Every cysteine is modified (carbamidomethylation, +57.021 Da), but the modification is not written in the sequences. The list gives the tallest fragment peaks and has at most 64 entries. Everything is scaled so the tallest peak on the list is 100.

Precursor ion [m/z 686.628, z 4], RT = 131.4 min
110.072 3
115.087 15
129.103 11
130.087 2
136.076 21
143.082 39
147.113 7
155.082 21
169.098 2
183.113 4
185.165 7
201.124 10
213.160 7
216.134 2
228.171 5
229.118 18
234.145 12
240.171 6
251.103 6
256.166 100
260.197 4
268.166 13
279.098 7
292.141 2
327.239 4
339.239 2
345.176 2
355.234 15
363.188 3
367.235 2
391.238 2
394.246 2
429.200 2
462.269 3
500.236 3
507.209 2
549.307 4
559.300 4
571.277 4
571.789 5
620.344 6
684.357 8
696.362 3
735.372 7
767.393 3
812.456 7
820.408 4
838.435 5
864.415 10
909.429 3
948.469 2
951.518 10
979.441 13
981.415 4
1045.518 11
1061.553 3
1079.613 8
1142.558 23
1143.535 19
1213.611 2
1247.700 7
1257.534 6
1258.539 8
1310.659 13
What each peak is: [(110.07, "H immonium"), (115.09, "a(1)"), (129.10, "y(1)-H2O"), (130.09, "y(1)-NH3"), (143.08, "b(1)"), (147.11, "y(1)"), (155.08, "int(PG)"), (169.10, "int(PA)"), (185.17, "int(LV-CO)"), (201.12, "int(VE-CO)"), (213.16, "int(LV)"), (216.13, "y(2)-H2O"), (228.17, "a(2)"), (229.12, "int(VE)"), (234.15, "y(2)"), (256.17, "b(2)"), (268.17, "int(PGI)"), (292.14, "int(PGH)"), (327.24, "a(3)"), (339.24, "int(IKP)"), (345.18, "y(3)-H2O"), (355.23, "b(3)"), (363.19, "y(3)"), (367.24, "int(LVPG)"), (394.25, "int(KPAP)"), (429.20, "int(PGHH)"), (500.24, "int(PGHHA)"), (559.30, "int(PGIPGH)"), (571.28, "int(PGHHAA)"), (571.79, "y(10)(2+)"), (820.41, "y(7)"), (948.47, "y(8)"), (1045.52, "y(9)"), (1061.55, "y(20)(2+)"), (1213.61, "y(11)"), (1310.66, "y(12)")]
Shortlist:
1. [Carbamyl]-VLVPGIPGHHAAIKPAPPQTEQVESK (confidence 99%)
Chemical formula: C123H199N35O36
Monoisotopic mass: 2742.4817 Da
Share of listed intensity explained: 63%
From protein: WD repeat-containing protein 43 (WDR43, Q15061)
Organism: Homo sapiens

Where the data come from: The sample analysed here came from Homo sapiens. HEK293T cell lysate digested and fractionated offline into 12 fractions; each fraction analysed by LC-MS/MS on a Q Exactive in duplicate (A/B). Protease used: trypsin. The spectra were recorded with HCD fragmentation.